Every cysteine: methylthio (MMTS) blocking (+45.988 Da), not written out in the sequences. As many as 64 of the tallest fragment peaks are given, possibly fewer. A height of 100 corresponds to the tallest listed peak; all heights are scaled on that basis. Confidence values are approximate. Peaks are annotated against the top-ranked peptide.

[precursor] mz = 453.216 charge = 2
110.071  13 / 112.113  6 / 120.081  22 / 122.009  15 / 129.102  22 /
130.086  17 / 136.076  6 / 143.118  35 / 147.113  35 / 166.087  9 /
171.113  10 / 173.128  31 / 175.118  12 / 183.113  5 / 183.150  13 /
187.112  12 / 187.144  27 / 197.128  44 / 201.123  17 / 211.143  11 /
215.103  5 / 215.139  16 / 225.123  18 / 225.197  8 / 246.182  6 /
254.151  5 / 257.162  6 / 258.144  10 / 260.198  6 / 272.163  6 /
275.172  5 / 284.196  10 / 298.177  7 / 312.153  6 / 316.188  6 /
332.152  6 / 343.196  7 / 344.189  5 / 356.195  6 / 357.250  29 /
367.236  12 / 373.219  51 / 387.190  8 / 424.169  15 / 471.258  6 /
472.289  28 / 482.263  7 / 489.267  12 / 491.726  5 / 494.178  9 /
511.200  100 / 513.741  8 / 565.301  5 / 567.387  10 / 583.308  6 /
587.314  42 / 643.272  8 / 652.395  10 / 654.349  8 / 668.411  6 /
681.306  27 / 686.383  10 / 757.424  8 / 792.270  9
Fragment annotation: 147.113 = y1+ +K, 275.172 = y2+ +Q, 424.169 = y3+ +C, 511.200 = y4+ +S, 681.306 = y6+ +GL, 225.123 = b2+ +[Gln->pyro-Glu]-QL, 482.263 = b5+ +GLS, 129.102 = y1-H2O+, 130.086 = y1-NH3+, 257.162 = y2-H2O+, 258.144 = y2-NH3+, 494.178 = y4-NH3+, 332.152 = y6-H2O++, 197.128 = a2+, 254.151 = a3+, 284.196 = int(LGL)
What it could be: {"[Gln->pyro-Glu]-QLGLSCQK": 0.99}
PTMs: cyclisation to pyroglutamate on the N-terminus
Calculated mass: 904.4147 Da
Matched intensity: 35%
Bond coverage: 5 of 7
Observed mass: 904.417 Da
Further peaks fit a co-eluting peptide: SLADLTAVDVPTR, 3+, precursor 453.25. Ions: 175.118 = y1+, 201.123 = b2+, 272.163 = b3+, 373.219 = y3+, 387.190 = b4+, 472.289 = y4+, 587.314 = y5+, 686.383 = y6+, 757.424 = y7+

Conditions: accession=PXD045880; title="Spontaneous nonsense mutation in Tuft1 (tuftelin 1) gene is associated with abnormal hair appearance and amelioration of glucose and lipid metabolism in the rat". The origin of the sample is Rattus norvegicus. Sample details: strain: BXH6 recombinant inbred; material: liver; genotype: wild type. The digest was prepared with trypsin. Peptides were fragmented with HCD and the spectra were recorded on Orbitrap Exploris 480.